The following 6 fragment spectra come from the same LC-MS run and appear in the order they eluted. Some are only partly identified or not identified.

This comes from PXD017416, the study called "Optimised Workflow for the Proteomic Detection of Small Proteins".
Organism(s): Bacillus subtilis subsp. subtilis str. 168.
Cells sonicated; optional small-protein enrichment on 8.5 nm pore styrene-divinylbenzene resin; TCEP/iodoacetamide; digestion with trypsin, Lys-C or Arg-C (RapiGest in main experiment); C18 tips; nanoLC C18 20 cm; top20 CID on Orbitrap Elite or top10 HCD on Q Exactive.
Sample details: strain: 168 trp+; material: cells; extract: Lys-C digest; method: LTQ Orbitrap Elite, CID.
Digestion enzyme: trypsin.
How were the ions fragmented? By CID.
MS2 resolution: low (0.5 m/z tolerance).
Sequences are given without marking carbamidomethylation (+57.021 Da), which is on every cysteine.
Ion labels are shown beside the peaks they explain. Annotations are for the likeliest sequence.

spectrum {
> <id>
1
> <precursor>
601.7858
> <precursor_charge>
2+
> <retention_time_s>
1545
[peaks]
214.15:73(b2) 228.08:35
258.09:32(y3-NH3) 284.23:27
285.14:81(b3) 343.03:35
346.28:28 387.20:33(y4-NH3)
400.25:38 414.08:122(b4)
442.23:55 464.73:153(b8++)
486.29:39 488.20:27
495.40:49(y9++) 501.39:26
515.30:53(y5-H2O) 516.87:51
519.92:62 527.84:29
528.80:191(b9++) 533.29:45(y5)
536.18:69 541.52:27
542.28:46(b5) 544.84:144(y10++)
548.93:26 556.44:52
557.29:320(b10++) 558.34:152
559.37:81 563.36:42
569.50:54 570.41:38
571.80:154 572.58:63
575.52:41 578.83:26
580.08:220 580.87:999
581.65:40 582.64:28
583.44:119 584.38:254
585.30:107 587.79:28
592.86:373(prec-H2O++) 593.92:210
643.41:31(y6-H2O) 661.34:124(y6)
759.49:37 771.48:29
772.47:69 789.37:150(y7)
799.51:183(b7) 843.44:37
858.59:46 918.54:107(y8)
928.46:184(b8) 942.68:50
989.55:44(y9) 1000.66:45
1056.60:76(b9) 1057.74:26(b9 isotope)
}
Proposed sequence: [Carbamyl]-AVAEQKEEQGA, fairly high, 90%
Intensity explained: 42% | Order not fixed by the main ion series: none

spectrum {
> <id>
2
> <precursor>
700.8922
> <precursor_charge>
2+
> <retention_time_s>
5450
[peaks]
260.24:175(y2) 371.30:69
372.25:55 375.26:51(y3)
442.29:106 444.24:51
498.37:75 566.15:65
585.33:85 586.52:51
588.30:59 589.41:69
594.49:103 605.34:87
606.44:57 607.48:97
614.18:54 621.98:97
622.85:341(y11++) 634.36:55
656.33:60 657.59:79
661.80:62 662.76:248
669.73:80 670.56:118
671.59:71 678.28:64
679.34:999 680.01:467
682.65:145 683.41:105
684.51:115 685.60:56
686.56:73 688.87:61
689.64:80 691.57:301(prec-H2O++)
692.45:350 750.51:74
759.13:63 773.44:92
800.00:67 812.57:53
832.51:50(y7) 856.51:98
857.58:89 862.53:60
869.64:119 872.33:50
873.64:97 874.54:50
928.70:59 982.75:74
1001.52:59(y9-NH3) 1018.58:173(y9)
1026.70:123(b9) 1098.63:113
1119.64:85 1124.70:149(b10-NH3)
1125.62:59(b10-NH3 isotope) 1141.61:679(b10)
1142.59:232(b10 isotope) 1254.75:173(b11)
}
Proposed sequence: [Carbamyl]-LLIGERTAEDIK, fairly high, 85%; or anything else, very low, 15%
Intensity explained: 31% | Order not fixed by the main ion series: G4-E5, R6-E9

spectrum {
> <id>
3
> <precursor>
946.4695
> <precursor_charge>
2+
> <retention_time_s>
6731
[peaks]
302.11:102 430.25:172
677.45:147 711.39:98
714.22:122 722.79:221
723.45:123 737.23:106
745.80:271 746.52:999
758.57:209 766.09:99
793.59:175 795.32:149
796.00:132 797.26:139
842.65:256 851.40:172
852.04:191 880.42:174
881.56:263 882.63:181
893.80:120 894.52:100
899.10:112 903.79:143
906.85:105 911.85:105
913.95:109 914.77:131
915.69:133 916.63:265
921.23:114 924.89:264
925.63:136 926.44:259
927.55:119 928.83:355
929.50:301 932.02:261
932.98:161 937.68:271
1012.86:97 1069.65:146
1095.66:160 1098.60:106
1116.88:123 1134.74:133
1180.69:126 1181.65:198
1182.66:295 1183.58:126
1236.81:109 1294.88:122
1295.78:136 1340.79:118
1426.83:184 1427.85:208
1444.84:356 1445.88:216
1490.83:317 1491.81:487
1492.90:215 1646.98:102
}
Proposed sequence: unknown

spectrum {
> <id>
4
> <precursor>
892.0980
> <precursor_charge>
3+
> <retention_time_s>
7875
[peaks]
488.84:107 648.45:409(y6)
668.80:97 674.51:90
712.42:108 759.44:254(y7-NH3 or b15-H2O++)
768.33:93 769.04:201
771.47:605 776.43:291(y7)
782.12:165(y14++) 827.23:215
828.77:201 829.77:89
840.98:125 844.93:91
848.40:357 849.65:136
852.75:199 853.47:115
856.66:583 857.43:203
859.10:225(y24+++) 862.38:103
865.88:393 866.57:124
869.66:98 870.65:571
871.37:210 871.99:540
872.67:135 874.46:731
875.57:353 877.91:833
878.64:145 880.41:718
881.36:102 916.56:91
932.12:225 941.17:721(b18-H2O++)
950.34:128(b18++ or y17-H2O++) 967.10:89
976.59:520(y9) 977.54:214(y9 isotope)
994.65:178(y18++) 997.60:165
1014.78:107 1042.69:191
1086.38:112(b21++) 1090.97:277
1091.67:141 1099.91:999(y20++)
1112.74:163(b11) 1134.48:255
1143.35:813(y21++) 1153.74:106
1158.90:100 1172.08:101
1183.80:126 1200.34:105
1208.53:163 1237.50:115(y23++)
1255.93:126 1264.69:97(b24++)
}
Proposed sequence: [Carbamyl]-GTGMSPLAQILHDNGYTVQGSDIEK, medium, 65%; or anything else, very low, 35%

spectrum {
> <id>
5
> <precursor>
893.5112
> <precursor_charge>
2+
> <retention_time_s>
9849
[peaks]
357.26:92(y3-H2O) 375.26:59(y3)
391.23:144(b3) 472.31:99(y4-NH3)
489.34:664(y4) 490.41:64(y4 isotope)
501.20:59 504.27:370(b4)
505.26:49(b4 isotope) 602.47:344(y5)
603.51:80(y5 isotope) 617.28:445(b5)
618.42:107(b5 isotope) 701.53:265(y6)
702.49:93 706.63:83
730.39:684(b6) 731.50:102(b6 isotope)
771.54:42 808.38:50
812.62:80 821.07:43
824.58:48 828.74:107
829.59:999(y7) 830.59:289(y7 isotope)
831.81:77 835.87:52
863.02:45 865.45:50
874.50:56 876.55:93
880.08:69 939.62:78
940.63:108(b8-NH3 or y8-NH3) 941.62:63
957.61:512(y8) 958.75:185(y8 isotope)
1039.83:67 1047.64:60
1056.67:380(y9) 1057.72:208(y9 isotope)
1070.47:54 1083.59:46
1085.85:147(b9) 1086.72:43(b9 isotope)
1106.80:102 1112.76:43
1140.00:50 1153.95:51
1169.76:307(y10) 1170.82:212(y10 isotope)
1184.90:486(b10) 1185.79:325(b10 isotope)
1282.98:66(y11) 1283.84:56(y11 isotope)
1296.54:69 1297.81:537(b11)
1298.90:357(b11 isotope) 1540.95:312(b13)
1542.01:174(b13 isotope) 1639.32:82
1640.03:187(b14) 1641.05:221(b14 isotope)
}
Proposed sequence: [Carbamyl]-EAFLLLVQQVINEVK, fairly high, 90%
Intensity explained: 84% | Order not fixed by the main ion series: E1-F3

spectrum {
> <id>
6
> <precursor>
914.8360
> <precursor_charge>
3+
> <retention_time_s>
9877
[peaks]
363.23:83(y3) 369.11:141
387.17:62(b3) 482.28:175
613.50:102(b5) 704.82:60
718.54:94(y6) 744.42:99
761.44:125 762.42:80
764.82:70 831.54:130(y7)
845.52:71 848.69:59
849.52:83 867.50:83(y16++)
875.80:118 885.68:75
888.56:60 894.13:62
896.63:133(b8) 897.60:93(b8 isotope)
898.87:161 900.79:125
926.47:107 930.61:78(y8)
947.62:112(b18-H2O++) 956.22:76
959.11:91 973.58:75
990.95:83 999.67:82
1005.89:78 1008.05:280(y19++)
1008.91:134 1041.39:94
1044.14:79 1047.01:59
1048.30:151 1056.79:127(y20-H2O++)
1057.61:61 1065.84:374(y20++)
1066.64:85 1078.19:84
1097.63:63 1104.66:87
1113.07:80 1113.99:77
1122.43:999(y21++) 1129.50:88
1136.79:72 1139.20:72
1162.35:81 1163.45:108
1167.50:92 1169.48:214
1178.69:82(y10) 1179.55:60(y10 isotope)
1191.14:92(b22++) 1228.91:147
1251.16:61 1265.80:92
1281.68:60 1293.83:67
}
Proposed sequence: [Carbamyl]-ELTILDPALGTGNLLFTVLNQLSEK, fairly high, 90%
Intensity explained: 41% | Order not fixed by the main ion series: E1-T3, P7-A8, G10-L15, F16-T17, N20-L22, S23-K25